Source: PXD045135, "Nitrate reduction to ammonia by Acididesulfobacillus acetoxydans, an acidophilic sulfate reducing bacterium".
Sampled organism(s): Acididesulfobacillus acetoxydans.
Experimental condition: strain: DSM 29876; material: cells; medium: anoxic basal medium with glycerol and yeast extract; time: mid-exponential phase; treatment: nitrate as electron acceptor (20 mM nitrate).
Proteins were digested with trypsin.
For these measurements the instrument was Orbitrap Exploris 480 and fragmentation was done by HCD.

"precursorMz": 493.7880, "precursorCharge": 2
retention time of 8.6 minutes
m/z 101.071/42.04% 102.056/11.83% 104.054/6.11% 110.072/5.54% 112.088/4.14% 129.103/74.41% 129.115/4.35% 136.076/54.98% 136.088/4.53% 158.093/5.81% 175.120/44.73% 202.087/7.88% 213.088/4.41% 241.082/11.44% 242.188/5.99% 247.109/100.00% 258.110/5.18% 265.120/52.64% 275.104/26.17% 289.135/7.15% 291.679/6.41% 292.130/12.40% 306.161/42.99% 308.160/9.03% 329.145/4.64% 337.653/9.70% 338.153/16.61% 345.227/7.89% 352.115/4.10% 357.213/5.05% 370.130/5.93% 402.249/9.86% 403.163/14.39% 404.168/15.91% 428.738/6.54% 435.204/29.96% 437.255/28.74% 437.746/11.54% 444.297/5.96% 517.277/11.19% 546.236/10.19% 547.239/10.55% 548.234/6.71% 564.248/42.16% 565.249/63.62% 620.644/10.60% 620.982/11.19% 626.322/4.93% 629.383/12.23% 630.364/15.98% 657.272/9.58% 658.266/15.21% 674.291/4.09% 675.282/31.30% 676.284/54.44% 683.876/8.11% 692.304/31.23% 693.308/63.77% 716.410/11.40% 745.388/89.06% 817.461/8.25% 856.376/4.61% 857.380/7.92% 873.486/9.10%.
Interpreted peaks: 175.12 y_1; 402.25 y_3; 517.28 y_4; 630.36 y_5; 745.39 y_6; 873.49 y_7; 242.19 b_2; 357.21 b_3; 158.09 y_1-17; 101.07 imm(Q); 112.09 imm(R-17); 129.12 imm(R)
Suggested sequence: IKDIDVQR (confidence 99%)
Modified residues: none | Precursor error: +5.9 ppm | Share of listed intensity explained: 19% | Cleavages seen: 6 of 7 | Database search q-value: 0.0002 | Organism: Acididesulfobacillus acetoxydans | Measured neutral mass: 985.561 Da